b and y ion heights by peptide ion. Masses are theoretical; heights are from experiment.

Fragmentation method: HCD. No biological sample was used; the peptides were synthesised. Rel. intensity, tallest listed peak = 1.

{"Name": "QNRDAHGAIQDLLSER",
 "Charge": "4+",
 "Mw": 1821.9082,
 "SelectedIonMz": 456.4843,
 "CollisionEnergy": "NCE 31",
 "data": [[175.119, 0.231, "y1"], [252.642, 0.022, "y4^2+"], [304.162, 0.092, "y2"], [361.670, 0.069, "b6^2+"], [390.181, 0.267, "b7^2+"], [391.194, 0.902, "y3"], [425.699, 0.647, "b8^2+"], [482.241, 0.386, "b9^2+"], [504.278, 1.000, "y4"], [514.237, 0.068, "b4"], [546.271, 0.176, "b10^2+"], [585.274, 0.022, "b5"], [603.784, 0.883, "b11^2+"], [617.362, 0.109, "y5"], [660.326, 0.048, "b12^2+"], [722.333, 0.113, "b6"], [732.389, 0.067, "y6"], [779.354, 0.022, "b7"], [850.391, 0.079, "b8"], [963.476, 0.018, "b9"]]}

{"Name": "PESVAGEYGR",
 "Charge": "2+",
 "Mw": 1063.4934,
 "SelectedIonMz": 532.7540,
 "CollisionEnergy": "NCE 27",
 "data": [[175.119, 0.022, "y1"], [227.103, 0.610, "b2"], [232.140, 0.020, "y2"], [314.135, 0.281, "b3"], [395.204, 0.174, "y3"], [413.203, 0.130, "b4"], [484.240, 0.130, "b5"], [524.246, 0.263, "y4"], [581.268, 0.465, "y5"], [652.305, 0.640, "y6"], [670.304, 0.025, "b7"], [751.373, 0.205, "y7"], [838.405, 1.000, "y8"], [967.448, 0.312, "y9"]]}

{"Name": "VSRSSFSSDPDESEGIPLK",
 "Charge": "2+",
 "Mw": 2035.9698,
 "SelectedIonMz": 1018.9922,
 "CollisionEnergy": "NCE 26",
 "data": [[147.113, 0.090, "y1"], [357.250, 0.897, "y3"], [527.355, 0.150, "y5"], [743.430, 0.053, "y7"], [784.329, 0.097, "b15^2+"], [840.871, 0.035, "b16^2+"], [872.472, 0.163, "y8"], [889.397, 0.033, "b17^2+"], [945.939, 0.085, "b18^2+"], [953.432, 1.000, "b9"], [1084.552, 0.884, "y10"], [1165.512, 0.142, "b11"], [1294.555, 0.037, "b12"], [1510.629, 0.042, "b14"], [1680.735, 0.299, "b16"]]}